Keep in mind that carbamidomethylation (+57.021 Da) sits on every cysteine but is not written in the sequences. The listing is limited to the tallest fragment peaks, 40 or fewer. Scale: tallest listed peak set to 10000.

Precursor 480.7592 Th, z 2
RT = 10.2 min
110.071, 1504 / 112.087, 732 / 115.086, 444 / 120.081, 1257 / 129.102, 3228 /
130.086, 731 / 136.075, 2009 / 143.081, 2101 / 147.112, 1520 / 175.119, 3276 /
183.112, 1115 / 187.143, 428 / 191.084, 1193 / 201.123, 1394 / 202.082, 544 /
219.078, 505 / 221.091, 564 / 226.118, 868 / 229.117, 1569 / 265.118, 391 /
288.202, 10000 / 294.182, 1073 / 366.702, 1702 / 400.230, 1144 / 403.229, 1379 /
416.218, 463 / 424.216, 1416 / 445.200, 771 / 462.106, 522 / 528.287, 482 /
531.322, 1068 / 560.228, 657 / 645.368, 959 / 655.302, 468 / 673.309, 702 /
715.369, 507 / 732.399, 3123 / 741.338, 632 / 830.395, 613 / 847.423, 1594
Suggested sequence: LDSNKDLR (prob. 99%)
Modified residues: none | Elemental formula: C39H69N13O15 | Monoisotopic mass: 959.5036 Da | Explained intensity: 58% | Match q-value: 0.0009 | Precursor neutral mass: 959.504 Da | Residues the ladder does not order: none
Peak labels: 112.087: imm(R-NH3), 175.119: y1, 201.123: a2, 202.082: int. SN, 229.117: b2, 288.202: y2, 366.702: y6++, 403.229: y3, 424.216: y7++, 445.200: int. DSNK, 531.322: y4, 645.368: y5, 655.302: b6-H2O, 673.309: b6, 715.369: y6-NH3, 732.399: y6, 830.395: y7-NH3, 847.423: y7

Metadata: Peptides were generated by digestion with trypsin. Acquisition: HCD on Q Exactive.